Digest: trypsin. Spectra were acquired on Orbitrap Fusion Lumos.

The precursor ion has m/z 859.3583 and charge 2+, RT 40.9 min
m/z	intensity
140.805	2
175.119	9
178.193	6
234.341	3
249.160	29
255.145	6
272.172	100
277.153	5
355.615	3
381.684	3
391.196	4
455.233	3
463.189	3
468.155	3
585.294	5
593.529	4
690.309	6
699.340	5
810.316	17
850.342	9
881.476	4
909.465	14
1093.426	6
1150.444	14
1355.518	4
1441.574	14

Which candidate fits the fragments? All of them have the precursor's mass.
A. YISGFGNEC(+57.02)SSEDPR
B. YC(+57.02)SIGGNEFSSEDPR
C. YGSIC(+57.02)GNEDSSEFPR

Candidate A, YISGFGNEC(+57.02)SSEDPR.

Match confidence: firm, 99%
Marked peaks: 272.17: y2+; 249.16: a2+; 1441.57: y13+; 1150.44: y10+; 850.34: y7+; 175.12: y1+; 255.15: y2-NH3+; 690.31: y6+; 1093.43: y9+; 277.15: b2+